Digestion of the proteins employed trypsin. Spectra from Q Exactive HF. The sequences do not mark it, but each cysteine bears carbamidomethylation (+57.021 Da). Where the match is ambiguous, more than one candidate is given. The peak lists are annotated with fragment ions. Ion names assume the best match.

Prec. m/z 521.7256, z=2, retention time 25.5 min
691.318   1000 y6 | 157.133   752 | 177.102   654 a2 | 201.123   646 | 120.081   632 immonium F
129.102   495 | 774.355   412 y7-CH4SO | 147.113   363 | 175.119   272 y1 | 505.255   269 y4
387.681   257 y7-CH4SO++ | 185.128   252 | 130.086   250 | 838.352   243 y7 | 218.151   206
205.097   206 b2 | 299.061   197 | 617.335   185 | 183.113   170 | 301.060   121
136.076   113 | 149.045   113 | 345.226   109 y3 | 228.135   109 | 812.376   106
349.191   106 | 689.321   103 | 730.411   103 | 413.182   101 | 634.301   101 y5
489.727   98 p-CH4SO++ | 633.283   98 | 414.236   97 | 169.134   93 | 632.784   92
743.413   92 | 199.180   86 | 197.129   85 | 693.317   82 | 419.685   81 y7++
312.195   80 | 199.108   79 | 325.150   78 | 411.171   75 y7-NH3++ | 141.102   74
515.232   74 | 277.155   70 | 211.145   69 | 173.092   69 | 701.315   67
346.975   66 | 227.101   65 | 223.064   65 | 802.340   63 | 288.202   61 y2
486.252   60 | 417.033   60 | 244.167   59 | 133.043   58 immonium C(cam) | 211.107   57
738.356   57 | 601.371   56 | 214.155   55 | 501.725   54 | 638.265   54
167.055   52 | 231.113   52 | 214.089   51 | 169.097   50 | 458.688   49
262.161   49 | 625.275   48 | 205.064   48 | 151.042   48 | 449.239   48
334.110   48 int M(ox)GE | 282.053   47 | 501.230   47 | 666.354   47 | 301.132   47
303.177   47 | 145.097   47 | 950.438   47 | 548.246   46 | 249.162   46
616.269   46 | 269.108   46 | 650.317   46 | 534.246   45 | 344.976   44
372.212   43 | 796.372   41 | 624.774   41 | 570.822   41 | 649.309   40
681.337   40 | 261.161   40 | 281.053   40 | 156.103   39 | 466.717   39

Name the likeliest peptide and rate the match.
#1 GFM(ox)GECGLR [99%]
Probable second peptide in the scan: ALLNNSHYYHMAK [z=3] - y1 at 147.113, b2 at 185.128, y2 at 218.151, y3 at 349.191, y4 at 486.252, y5 at 649.309, y6 at 812.376